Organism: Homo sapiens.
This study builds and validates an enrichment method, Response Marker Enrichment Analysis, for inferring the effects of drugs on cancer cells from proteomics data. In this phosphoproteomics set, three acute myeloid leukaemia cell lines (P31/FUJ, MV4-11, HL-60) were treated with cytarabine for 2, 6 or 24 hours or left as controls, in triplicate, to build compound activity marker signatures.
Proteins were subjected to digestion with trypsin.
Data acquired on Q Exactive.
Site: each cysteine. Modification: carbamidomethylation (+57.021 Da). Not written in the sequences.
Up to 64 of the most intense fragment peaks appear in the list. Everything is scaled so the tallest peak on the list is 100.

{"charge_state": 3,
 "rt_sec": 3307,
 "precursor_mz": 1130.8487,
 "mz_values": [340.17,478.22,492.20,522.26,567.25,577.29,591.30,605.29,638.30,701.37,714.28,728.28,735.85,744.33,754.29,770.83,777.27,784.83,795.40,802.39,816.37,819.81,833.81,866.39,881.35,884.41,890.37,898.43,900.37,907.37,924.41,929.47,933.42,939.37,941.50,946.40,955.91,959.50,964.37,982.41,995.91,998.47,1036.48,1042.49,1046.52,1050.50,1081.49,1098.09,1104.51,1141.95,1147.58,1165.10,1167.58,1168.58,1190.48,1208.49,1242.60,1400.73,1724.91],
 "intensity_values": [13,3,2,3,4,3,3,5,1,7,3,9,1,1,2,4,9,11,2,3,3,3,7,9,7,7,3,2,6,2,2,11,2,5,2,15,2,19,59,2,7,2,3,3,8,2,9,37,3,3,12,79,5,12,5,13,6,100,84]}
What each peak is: b3-98 (340.17) | y4 (478.22) | internal-PPCH (492.20) | y5 (591.30) | b12-98^2 (728.28) | b12^2 (777.27) | b13-98^2 (784.83) | b13^2 (833.81) | b7 (881.35) | b15-98^2 (890.37) | b15^2 (939.37) | y9-18 (941.50) | y9 (959.50) | b8-98 (964.37) | b16^2 (995.91) | y10 (1046.52) | y11 (1147.58) | y22^2 (1165.10) | y14 (1400.73) | y17 (1724.91)
Proposed peptide: RNS(ph)PM(ox)AQT(ph)PPCHLPNIPGVTSPGTLIEDSK
Confidence: 90%
Modified residues: phosphorylation on S3, oxidation on M5 and phosphorylation on T8 | Intensity explained: 68% | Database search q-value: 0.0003 | Organism: Homo sapiens | Stretches of unproven order: R1-Q7, P9-H12, P14-N15, P17-V19, P22-L25, E27-K30